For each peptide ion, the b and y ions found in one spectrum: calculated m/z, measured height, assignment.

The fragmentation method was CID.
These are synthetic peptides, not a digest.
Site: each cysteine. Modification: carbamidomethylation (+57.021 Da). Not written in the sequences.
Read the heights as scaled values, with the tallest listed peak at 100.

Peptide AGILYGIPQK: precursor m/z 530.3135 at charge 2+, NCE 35
242.150 : 16 b3
355.234 : 23 b4
372.224 : 100 y3
409.742 : 2 y7²⁺
466.284 : 10 y8²⁺
485.308 : 15 y4
518.297 : 41 b5
542.330 : 57 y5
575.319 : 13 b6
688.403 : 87 b7
705.393 : 59 y6
818.477 : 25 y7
913.514 : 8 b9

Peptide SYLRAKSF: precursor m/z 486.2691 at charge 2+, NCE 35
166.086 : 49 y1
251.103 : 12 b2
253.118 : 42 y2
360.214 : 4 b6²⁺
361.221 : 14 y6²⁺
364.187 : 7 b3
381.213 : 11 y3
403.730 : 100 b7²⁺
442.753 : 14 y7²⁺
452.250 : 7 y4
520.288 : 12 b4
591.325 : 9 b5
608.352 : 16 y5
719.420 : 98 b6
721.436 : 40 y6
806.452 : 54 b7

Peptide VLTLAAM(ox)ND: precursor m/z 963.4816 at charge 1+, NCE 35
314.207 : 3 b3
395.123 : 28 y3
427.292 : 3 b4
466.160 : 55 y4
498.329 : 28 b5
537.197 : 49 y5
569.366 : 50 b6
650.281 : 65 y6
716.401 : 74 b7
751.329 : 100 y7
830.444 : 72 b8
864.413 : 5 y8

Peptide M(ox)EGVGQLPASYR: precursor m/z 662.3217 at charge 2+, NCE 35
277.085 : 12 b2
334.107 : 13 b3
338.182 : 4 y2
425.214 : 7 y3
433.175 : 25 b4
490.197 : 4 b5
496.251 : 4 y4
524.283 : 2 y10²⁺
593.304 : 100 y5
618.255 : 11 b6
706.388 : 31 y6
731.339 : 35 b7
828.392 : 2 b8
834.447 : 10 y7
891.468 : 88 y8
899.429 : 4 b9
986.461 : 3 b10
990.537 : 9 y9
1047.558 : 19 y10
1149.525 : 3 b11

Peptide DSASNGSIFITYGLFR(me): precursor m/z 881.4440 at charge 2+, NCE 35
274.103 : 1 b3
336.203 : 4 y2
449.287 : 4 y3
475.178 : 5 b5
506.309 : 20 y4
572.332 : 1 y9²⁺
615.848 : 2 y10²⁺
619.232 : 3 b7
644.358 : 1 y11²⁺
669.372 : 25 y5
701.380 : 2 y12²⁺
732.316 : 16 b8
744.896 : 8 y13²⁺
770.420 : 67 y6
780.414 : 12 y14²⁺
823.930 : 6 y15²⁺
883.504 : 1 y7
992.468 : 19 b10
1030.572 : 100 y8
1093.516 : 8 b11
1143.656 : 26 y9
1230.688 : 13 y10
1256.579 : 8 b12
1287.710 : 34 y11
1313.601 : 3 b13
1401.753 : 10 y12
1426.685 : 3 b14
1488.785 : 2 y13
1573.753 : 5 b15

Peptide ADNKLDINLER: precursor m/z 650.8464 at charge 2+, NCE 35
301.114 : 3 b3
304.162 : 4 y2
417.246 : 5 y3
429.209 : 7 b4
500.793 : 9 y8²⁺
531.289 : 24 y4
542.293 : 23 b5
557.814 : 74 y9²⁺
615.328 : 8 y10²⁺
644.373 : 37 y5
657.320 : 6 b6
759.400 : 88 y6
770.404 : 8 b7
872.484 : 100 y7
884.447 : 2 b8
997.531 : 2 b9
1000.579 : 6 y8
1126.574 : 4 b10

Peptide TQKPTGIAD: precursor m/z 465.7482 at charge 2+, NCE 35
134.045 : 3 y1
205.082 : 38 y2
230.114 : 43 b2
318.166 : 2 y3
358.208 : 7 b3
363.711 : 12 b7²⁺
375.187 : 3 y4
399.229 : 100 b8²⁺
415.224 : 5 y8²⁺
455.261 : 2 b4
556.309 : 4 b5
573.288 : 24 y6
613.330 : 4 b6
701.383 : 82 y7
726.414 : 66 b7
797.452 : 9 b8

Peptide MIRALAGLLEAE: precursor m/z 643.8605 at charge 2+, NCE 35
219.098 : 18 y2
348.140 : 10 y3
401.233 : 8 b3
413.752 : 7 b8²⁺
461.224 : 32 y4
470.294 : 15 b9²⁺
472.270 : 3 b4
534.815 : 77 b10²⁺
570.334 : 100 b11²⁺
574.308 : 5 y5
578.340 : 4 y11²⁺
585.354 : 23 b5
631.330 : 16 y6
656.391 : 30 b6
702.367 : 16 y7
713.413 : 8 b7
815.451 : 3 y8
826.497 : 74 b8
886.488 : 7 y9
939.581 : 61 b9
1042.589 : 6 y10
1068.623 : 59 b10
1139.661 : 11 b11
1155.673 : 1 y11

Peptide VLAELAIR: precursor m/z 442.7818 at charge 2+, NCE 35
175.119 : 3 y1
213.160 : 33 b2
284.197 : 6 b3
288.203 : 6 y2
336.706 : 2 y6²⁺
359.240 : 12 y3
393.248 : 4 y7²⁺
413.239 : 6 b4
472.324 : 11 y4
526.324 : 6 b5
597.361 : 4 b6
601.367 : 13 y5
672.404 : 100 y6
710.445 : 3 b7
785.488 : 4 y7

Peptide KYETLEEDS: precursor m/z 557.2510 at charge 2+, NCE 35
221.077 : 17 y2
261.632 : 1 b4²⁺
292.166 : 5 b2
350.119 : 23 y3
382.695 : 3 b6²⁺
421.208 : 41 b3
447.216 : 7 b7²⁺
479.162 : 50 y4
504.730 : 66 b8²⁺
522.256 : 36 b4
592.246 : 15 y5
635.340 : 93 b5
693.294 : 36 y6
764.383 : 100 b6
822.336 : 5 y7
893.425 : 71 b7
985.400 : 1 y8
1008.452 : 49 b8

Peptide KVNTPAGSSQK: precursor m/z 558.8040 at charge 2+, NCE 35
228.171 : 7 b2
275.171 : 3 y2
334.690 : 3 b7²⁺
337.677 : 3 y7²⁺
342.214 : 9 b3
362.203 : 4 y3
388.201 : 3 y8²⁺
443.261 : 13 b4
445.222 : 12 y9²⁺
449.235 : 4 y4
485.751 : 8 b10²⁺
494.757 : 7 y10²⁺
506.257 : 15 y5
540.314 : 59 b5
577.294 : 12 y6
611.351 : 7 b6
668.373 : 16 b7
674.347 : 100 y7
755.405 : 8 b8
775.394 : 24 y8
842.437 : 5 b9
889.437 : 89 y9
970.495 : 15 b10
988.506 : 61 y10

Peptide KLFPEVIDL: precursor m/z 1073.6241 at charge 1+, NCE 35
389.255 : 4 b3
459.281 : 2 y4
588.324 : 1 y5
615.350 : 10 b5
685.377 : 63 y6
714.419 : 41 b6
827.503 : 83 b7
832.445 : 33 y7
942.529 : 100 b8
945.529 : 3 y8

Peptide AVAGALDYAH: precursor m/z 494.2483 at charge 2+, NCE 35
156.077 : 1 y1
171.113 : 17 b2
242.150 : 10 b3
299.171 : 5 b4
370.208 : 25 b5
390.177 : 7 y3
409.196 : 68 y8²⁺
458.730 : 2 y9²⁺
483.293 : 18 b6
505.204 : 26 y4
598.320 : 5 b7
618.288 : 50 y5
689.325 : 14 y6
746.347 : 37 y7
761.383 : 2 b8
817.384 : 100 y8
832.420 : 2 b9

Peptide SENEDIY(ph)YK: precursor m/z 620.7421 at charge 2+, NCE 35
217.082 : 19 b2
310.176 : 19 y2
331.125 : 6 b3
455.683 : 1 y6²⁺
460.167 : 18 b4
512.705 : 49 y7²⁺
553.206 : 89 y3
575.194 : 15 b5
577.226 : 6 y8²⁺
666.290 : 31 y4
688.278 : 22 b6
781.317 : 77 y5
910.359 : 24 y6
931.308 : 11 b7
1024.402 : 100 y7
1094.371 : 6 b8